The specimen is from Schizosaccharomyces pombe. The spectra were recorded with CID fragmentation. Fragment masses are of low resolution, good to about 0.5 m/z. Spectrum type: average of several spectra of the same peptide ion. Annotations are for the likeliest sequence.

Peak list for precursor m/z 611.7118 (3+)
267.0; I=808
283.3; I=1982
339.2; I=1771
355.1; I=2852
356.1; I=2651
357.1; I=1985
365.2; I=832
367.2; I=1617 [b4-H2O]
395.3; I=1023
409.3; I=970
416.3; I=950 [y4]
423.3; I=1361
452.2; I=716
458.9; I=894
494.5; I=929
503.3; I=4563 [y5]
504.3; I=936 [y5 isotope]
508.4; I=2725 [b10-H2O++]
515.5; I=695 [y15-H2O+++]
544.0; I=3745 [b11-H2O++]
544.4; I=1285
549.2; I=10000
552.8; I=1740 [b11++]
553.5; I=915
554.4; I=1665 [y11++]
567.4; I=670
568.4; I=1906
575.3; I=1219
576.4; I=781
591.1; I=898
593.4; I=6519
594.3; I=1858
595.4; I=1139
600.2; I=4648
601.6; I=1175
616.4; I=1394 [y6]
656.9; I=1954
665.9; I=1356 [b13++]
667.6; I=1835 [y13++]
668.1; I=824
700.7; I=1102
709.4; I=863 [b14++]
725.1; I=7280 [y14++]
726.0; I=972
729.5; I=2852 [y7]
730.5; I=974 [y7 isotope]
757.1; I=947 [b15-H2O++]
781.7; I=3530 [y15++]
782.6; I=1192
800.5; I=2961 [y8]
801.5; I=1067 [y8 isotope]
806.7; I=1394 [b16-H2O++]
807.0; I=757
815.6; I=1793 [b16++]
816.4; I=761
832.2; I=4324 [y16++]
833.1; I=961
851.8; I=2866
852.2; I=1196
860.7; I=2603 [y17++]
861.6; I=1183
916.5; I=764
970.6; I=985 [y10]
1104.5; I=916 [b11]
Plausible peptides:
1) LGTLDILHGLAILSLVGK (0.99)
PTMs: none
Elemental formula: C85H149N21O23
Calculated monoisotopic mass: 1832.1135 Da
Matched intensity: 46%
Bonds covered: 13 of 17
Residues the ladder does not order: G9-L10, L15-V16, G17-K18